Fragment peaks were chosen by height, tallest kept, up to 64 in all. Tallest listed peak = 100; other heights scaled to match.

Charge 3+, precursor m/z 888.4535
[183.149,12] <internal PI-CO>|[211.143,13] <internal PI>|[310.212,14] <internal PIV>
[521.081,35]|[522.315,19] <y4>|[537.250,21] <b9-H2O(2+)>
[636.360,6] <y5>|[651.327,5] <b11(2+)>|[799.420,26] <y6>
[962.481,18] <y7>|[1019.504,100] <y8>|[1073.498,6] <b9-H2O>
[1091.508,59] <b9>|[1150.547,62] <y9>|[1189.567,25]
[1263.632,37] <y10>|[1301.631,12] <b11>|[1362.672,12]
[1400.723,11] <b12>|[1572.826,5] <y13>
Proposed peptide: EFRVDNQTTPIVLMGYYNPIHR, high
Modified residues: none | Formula: C120H183N33O34S | Intensity explained: 86% | Source protein: Tryptophan synthase alpha chain (trpA, Q88RP7) | Protein positions: 87-108 | Precursor neutral mass: 2662.339 Da

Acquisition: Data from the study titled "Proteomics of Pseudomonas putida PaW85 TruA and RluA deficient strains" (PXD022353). Source species: Pseudomonas putida KT2440. Recorded for this sample: strain: PaW85 (KT2440 isogenic); material: whole cells; genotype: wild type; medium: M9 glucose + casamino acids; time: mid-log phase. Proteins were subjected to digestion with trypsin. The instrument was LTQ Orbitrap XL.